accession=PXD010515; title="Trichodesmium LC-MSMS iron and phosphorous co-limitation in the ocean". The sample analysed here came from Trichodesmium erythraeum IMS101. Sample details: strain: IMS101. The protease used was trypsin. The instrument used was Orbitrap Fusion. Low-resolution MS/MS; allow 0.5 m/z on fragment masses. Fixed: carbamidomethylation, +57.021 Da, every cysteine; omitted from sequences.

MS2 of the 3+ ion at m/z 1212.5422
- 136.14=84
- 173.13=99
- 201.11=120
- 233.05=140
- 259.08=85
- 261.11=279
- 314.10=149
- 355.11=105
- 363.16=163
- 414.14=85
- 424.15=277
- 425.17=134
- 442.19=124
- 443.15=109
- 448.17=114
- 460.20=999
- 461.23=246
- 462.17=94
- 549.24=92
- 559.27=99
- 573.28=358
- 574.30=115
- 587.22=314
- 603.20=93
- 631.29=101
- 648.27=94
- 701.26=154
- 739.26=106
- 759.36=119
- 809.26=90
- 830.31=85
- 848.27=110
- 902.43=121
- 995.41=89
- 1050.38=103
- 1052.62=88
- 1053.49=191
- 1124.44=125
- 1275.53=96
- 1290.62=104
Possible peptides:
- TVDTCAAEFEALTPYYYSTYEEESEILPSEK - 0.90
Elemental formula: C162H235N33O60S
Bond coverage: 9 of 30
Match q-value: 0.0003
Protein match: Carbamoyl phosphate synthase large chain (carB, Q110M4)
Residues: 527-557
Peak assignments: {"Y immonium": 136.14, "a(2)": 173.13, "b(2)": 201.11, "y(2)-NH3": 259.08, "y(3)": 363.16, "y(4)-H2O": 442.19, "y(4)": 460.20, "y(4) isotope": 461.23, "a(5)": 549.24, "b(5)-H2O": 559.27, "y(5)": 573.28, "y(5) isotope": 574.30, "b(6)": 648.27, "b(7)-H2O": 701.26, "b(8)-H2O": 830.31, "b(8)": 848.27, "y(8)": 902.43, "b(9)": 995.41, "b(10)": 1124.44, "b(12)-H2O": 1290.62}